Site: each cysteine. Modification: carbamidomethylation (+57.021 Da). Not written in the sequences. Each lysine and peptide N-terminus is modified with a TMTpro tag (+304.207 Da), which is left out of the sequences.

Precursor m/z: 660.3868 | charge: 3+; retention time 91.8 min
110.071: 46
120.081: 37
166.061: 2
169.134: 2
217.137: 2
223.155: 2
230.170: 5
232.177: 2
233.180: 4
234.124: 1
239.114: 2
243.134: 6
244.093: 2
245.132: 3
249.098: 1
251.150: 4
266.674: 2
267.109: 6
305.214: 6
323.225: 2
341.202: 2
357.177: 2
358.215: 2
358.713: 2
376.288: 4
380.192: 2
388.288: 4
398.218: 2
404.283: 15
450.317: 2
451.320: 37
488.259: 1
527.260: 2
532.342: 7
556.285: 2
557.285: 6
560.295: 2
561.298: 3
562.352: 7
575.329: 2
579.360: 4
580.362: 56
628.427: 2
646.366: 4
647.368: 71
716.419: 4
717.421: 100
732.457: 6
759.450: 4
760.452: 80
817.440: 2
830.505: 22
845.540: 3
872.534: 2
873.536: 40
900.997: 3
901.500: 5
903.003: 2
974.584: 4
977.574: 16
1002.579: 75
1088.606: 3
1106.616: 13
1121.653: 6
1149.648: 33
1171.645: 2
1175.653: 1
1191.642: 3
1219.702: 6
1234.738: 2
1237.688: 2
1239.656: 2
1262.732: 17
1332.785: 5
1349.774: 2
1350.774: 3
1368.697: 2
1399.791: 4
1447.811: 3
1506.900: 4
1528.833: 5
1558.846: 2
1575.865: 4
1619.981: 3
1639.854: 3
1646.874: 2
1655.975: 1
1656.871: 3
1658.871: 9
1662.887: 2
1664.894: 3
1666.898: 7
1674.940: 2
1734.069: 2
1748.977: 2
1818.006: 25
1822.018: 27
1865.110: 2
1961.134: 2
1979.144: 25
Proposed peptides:
#1 VQDLLEFLHEK, probability 99%
PTMs: only the fixed ones
Theoretical neutral mass: 1978.1385 Da
Mass error: +0.1 ppm
Cleavages seen: 10 of 10
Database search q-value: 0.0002
Protein match: Triple functional domain protein (Trio, F1M0Z1)
Residues: 878-888
Organism: Rattus norvegicus
Precursor neutral mass: 1978.139 Da
Order taken from the database: none
Interpreted peaks: 451.320 -> y1 +K | 580.362 -> y2 +E | 717.421 -> y3 +H | 830.505 -> y4 +L | 977.574 -> y5 +F | 1106.616 -> y6 +E | 1219.702 -> y7 +L | 1332.785 -> y8 +L | 1447.811 -> y9 +D | 1575.865 -> y10 +Q | 404.283 -> b1 +V | 532.342 -> b2 +Q | 647.368 -> b3 +D | 760.452 -> b4 +L | 873.536 -> b5 +L | 1002.579 -> b6 +E | 1149.648 -> b7 +F | 1262.732 -> b8 +L | 1399.791 -> b9 +H | 1528.833 -> b10 +E | 562.352 -> y2-H2O | 1088.606 -> y6-H2O | 1558.846 -> y10-NH3 | 376.288 -> a1 | 732.457 -> a4 | 845.540 -> a5 | 974.584 -> a6 | 1121.653 -> a7 | 1234.738 -> a8 | 1979.144 -> p | 223.155 -> LH-CO internal | 239.114 -> HE-CO internal | 243.134 -> LE internal | 244.093 -> QD internal | 249.098 -> HE-H2O internal | 251.150 -> LH internal | 267.109 -> HE internal | 357.177 -> QDL internal | 380.192 -> LHE internal | 398.218 -> FLH internal | 527.260 -> EFLH internal | 110.071 -> immonium H | 120.081 -> immonium F | 305.214 -> tag ion

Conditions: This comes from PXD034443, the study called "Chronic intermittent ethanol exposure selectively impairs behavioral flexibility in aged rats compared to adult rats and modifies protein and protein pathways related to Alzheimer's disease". Sample: Rattus norvegicus. Conditions of this sample: material: hippocampus; time: aged (70 weeks old at start); tmt mix: ethanol gavage and water gavage rats; fraction: 11. The sample was digested using trypsin. Instrument for these spectra: Q Exactive HF.